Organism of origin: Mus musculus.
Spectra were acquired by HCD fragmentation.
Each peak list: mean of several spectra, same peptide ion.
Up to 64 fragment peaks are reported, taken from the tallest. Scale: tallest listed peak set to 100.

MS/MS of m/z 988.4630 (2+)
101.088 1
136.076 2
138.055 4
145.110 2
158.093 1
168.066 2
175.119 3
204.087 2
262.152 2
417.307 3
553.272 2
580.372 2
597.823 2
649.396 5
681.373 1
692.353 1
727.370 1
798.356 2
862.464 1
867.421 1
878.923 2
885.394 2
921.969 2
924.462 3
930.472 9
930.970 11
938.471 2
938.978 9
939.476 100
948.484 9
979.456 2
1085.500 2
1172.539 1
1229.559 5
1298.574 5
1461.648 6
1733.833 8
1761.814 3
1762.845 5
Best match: [iTRAQ4plex]-K[iTRAQ4plex]YS[Phospho]GSSLSNMGAYSR, probability 99%
Modified residues: an iTRAQ 4-plex tag on the N-terminus, an iTRAQ 4-plex tag on K1 and phosphorylation on S3; Calculated monoisotopic mass: 1974.9114 Da; Bonds covered: 10 of 14; Source protein: Pleckstrin homology-like domain family B member 2 (Phldb2, Q8K1N2); Taxon: Mus musculus; Order not shown by the fragments: S6-L7, N9-M10, G11-Y13
Fragment matches:
  136.076 immonium Y
  145.110 cleaved tag
  158.093 y1-NH3
  175.119 y1
  262.152 y2
  417.307 b1
  553.272 y5
  580.372 b2
  597.823 b9-H3PO4²⁺
  649.396 b3-H3PO4
  727.370 b12-H3PO4²⁺
  798.356 y7
  885.394 y8
  939.476 precursor-H3PO4²⁺
  979.456 precursor-H2O²⁺
  1085.500 y10
  1172.539 y11
  1229.559 y12
  1298.574 y13-H3PO4
  1461.648 y14-H3PO4